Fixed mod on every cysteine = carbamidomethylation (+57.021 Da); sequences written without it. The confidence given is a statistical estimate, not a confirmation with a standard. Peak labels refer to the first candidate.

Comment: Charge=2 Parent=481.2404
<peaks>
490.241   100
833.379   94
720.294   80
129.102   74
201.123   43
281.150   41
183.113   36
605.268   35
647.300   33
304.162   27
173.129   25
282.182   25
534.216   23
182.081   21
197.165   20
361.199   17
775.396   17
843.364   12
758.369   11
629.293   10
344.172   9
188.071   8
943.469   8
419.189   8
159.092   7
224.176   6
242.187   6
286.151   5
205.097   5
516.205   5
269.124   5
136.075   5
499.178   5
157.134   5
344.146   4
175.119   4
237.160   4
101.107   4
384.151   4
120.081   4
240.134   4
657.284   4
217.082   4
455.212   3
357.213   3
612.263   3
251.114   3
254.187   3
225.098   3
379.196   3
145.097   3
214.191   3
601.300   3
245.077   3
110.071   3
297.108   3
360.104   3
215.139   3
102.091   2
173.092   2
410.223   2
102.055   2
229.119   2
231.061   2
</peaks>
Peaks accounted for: 205.097 (y1+), 361.199 (y2+), 490.241 (y3+), 605.268 (y4+), 720.294 (y5+), 833.379 (y6+), 242.187 (b2+), 357.213 (b3+), 379.196 (b6++), 344.172 (y2-NH3+), 224.176 (b2-H2O+), 455.212 (b4-NH3+), 101.107 (a1+), 214.191 (a2+), 201.123 (int. LD-CO), 217.082 (int. DE-CO), 229.119 (int. LD), 231.061 (int. DD), 245.077 (int. DE), 286.151 (int. ER), 344.146 (int. LDD), 360.104 (int. DDE), 516.205 (int. DDER), 102.055 (imm. E), 159.092 (imm. W)
Interpretation: KLDDERW
Reliability: 99%
Elemental formula: C42H64N12O14; Calculated mass: 960.4665 Da; Error: -0.3 ppm; Intensity explained: 49%; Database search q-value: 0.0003; From protein: tRNA (cytosine(34)-C(5))-methyltransferase (nsun-2, Q9BL15); Protein positions: 449-455; Neutral mass: 960.466 Da; Order taken from the database: none

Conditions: The sample derives from Caenorhabditis elegans. The sample: strain: syp-4::ha(ie29); gfp::cosa-1(meIs8); genotype: HA-tagged SYP-4, GFP-tagged COSA-1; material: meiotic nuclei from germline; time: young adult (48 hours after L1); medium: peptone-enriched nematode growth medium with E. coli OP50; treatment: bait: anti-HA antibody (SYP-4::HA); extract: anti-HA immunoprecipitation, in-gel digestion. The protease here was chymotrypsin.